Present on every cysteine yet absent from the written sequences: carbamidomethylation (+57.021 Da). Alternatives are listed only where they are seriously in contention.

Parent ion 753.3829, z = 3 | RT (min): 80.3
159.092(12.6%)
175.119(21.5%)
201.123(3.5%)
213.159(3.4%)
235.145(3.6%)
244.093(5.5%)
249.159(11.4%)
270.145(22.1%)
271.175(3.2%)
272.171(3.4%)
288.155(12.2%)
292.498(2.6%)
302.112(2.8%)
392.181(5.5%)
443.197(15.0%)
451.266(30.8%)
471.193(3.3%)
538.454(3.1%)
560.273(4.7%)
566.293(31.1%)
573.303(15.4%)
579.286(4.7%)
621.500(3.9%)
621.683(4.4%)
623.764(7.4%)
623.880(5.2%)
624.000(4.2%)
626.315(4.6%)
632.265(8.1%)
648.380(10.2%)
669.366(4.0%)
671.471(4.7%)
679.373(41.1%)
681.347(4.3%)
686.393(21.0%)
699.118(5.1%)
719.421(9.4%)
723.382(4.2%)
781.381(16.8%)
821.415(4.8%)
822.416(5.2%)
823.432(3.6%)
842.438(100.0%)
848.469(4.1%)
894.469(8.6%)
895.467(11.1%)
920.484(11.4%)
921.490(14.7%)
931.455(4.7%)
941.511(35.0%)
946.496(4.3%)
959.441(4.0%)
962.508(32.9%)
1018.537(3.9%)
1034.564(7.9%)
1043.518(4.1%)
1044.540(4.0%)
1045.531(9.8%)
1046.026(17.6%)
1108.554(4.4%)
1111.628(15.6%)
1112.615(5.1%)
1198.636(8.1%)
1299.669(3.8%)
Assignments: 159.09 [imm. W], 175.12 [y1+], 201.12 [internal-SL], 213.16 [internal-LV], 244.09 [internal-QD], 270.15 [b3-H2O+], 271.18 [y2-NH3+], 288.16 [b3+], 302.11 [internal-DW], 392.18 [internal-YLD], 451.27 [y3+], 566.29 [y4+], 626.32 [b6-H2O+], 679.37 [y5+], 842.44 [y6+], 931.46 [a8+], 941.51 [y7+], 959.44 [b8+], 1111.63 [y9+], 1198.64 [y10+], 1299.67 [y11+]
Assignment: SSLIQDWETSGLVYLDYIR 99%
Precursor mass error: +0.1 ppm; Share of listed intensity explained: 52%; Bonds covered: 10 of 18; Source protein: Nuclear pore complex protein Nup98-Nup96 (NUP98, P52948); Protein positions: 1680-1698; Protein's organism: Homo sapiens; Order taken from the database: S1-L3, I4-E8, G11-L12, Y17-I18

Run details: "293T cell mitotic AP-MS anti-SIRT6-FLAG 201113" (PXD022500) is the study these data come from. The sample was sourced from Homo sapiens. Recorded for this sample: strain: HEK293T; material: cells; treatment: paclitaxel (mitotic arrest); time: mitosis; medium: DMEM with 10% fetal bovine serum; extract: anti-FLAG immunoprecipitation, in-gel digest. Proteolytic enzyme: trypsin. Tandem mass spectra were obtained on Q Exactive HF by means of HCD fragmentation.